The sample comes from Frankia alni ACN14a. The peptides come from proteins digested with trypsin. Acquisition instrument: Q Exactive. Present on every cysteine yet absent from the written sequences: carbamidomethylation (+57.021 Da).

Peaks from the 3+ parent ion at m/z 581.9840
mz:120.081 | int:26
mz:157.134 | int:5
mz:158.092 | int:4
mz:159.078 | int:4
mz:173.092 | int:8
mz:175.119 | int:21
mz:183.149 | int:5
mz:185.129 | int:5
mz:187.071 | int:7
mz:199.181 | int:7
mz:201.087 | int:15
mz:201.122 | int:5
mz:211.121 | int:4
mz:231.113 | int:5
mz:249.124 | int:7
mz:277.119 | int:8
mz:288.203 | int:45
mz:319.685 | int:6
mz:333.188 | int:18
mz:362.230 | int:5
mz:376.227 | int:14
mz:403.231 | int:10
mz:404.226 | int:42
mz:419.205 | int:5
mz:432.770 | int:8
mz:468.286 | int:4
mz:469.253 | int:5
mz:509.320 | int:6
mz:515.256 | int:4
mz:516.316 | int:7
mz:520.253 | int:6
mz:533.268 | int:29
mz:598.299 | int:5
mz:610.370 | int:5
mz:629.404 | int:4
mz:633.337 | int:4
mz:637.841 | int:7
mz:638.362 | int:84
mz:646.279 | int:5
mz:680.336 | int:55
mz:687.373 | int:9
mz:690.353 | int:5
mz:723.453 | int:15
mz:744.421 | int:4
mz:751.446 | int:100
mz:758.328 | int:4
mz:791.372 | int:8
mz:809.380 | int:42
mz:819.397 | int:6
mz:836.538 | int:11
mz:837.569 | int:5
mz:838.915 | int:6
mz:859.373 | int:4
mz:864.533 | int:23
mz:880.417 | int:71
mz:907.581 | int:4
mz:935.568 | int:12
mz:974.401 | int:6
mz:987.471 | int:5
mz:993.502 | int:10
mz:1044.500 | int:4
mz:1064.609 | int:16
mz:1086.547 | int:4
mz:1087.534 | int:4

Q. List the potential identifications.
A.
  ARPIAELIAEFEAGTR [secure]

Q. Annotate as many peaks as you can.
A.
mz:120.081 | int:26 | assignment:immonium F
mz:157.134 | int:5 | assignment:int. IA-CO
mz:158.092 | int:4 | assignment:y1-NH3
mz:159.078 | int:4 | assignment:int. GT
mz:173.092 | int:8 | assignment:int. AE-CO
mz:175.119 | int:21 | assignment:y1
mz:183.149 | int:5 | assignment:?
mz:185.129 | int:5 | assignment:int. IA
mz:187.071 | int:7 | assignment:?
mz:199.181 | int:7 | assignment:?
mz:201.087 | int:15 | assignment:int. AE
mz:201.122 | int:5 | assignment:?
mz:211.121 | int:4 | assignment:b2-NH3
mz:231.113 | int:5 | assignment:?
mz:249.124 | int:7 | assignment:int. EF-CO
mz:277.119 | int:8 | assignment:int. EF
mz:288.203 | int:45 | assignment:?
mz:319.685 | int:6 | assignment:b6 2+
mz:333.188 | int:18 | assignment:y3
mz:362.230 | int:5 | assignment:?
mz:376.227 | int:14 | assignment:b7 2+
mz:403.231 | int:10 | assignment:?
mz:404.226 | int:42 | assignment:y4
mz:419.205 | int:5 | assignment:?
mz:432.770 | int:8 | assignment:b8 2+
mz:468.286 | int:4 | assignment:b9 2+
mz:469.253 | int:5 | assignment:?
mz:509.320 | int:6 | assignment:b5
mz:515.256 | int:4 | assignment:y5-H2O
mz:516.316 | int:7 | assignment:?
mz:520.253 | int:6 | assignment:?
mz:533.268 | int:29 | assignment:y5
mz:598.299 | int:5 | assignment:?
mz:610.370 | int:5 | assignment:a6
mz:629.404 | int:4 | assignment:?
mz:633.337 | int:4 | assignment:?
mz:637.841 | int:7 | assignment:?
mz:638.362 | int:84 | assignment:b6
mz:646.279 | int:5 | assignment:?
mz:680.336 | int:55 | assignment:y6
mz:687.373 | int:9 | assignment:?
mz:690.353 | int:5 | assignment:?
mz:723.453 | int:15 | assignment:a7
mz:744.421 | int:4 | assignment:?
mz:751.446 | int:100 | assignment:b7
mz:758.328 | int:4 | assignment:?
mz:791.372 | int:8 | assignment:y7-H2O
mz:809.380 | int:42 | assignment:y7
mz:819.397 | int:6 | assignment:?
mz:836.538 | int:11 | assignment:a8
mz:837.569 | int:5 | assignment:?
mz:838.915 | int:6 | assignment:?
mz:859.373 | int:4 | assignment:?
mz:864.533 | int:23 | assignment:b8
mz:880.417 | int:71 | assignment:y8
mz:907.581 | int:4 | assignment:?
mz:935.568 | int:12 | assignment:b9
mz:974.401 | int:6 | assignment:?
mz:987.471 | int:5 | assignment:?
mz:993.502 | int:10 | assignment:y9
mz:1044.500 | int:4 | assignment:?
mz:1064.609 | int:16 | assignment:b10
mz:1086.547 | int:4 | assignment:?
mz:1087.534 | int:4 | assignment:?

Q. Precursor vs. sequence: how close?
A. The error is -0.8 ppm, given a calculated m/z of 581.9845.

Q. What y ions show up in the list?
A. y1, y3, y4, y5, y6, y7, y8 and y9.

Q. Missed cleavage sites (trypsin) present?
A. No.